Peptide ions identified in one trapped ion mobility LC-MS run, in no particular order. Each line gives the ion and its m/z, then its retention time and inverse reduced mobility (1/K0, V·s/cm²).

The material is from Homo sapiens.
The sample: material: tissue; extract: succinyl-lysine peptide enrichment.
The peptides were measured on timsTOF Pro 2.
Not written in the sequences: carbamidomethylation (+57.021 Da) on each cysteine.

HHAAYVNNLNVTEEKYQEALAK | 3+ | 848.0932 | 26.4 min | 0.988
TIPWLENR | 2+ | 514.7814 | 39.8 min | 0.867
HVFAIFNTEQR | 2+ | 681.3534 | 33.2 min | 0.998
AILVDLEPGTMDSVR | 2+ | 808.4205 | 47.8 min | 1.085
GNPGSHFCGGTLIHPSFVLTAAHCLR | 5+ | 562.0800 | 41.9 min | 0.900
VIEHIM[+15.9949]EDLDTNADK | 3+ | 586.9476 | 21.7 min | 0.834
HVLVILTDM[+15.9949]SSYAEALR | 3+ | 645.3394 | 44.6 min | 0.929
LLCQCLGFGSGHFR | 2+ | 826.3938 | 35.4 min | 1.084
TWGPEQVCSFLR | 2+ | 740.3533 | 49.2 min | 0.999
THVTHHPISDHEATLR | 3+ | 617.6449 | 7.0 min | 0.877
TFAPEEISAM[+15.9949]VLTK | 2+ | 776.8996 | 45.1 min | 1.029
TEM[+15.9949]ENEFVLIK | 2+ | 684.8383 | 38.0 min | 1.000
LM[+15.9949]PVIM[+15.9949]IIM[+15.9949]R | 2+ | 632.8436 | 41.9 min | 0.918
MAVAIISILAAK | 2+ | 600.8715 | 56.4 min | 0.969
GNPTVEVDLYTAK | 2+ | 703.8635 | 41.7 min | 0.956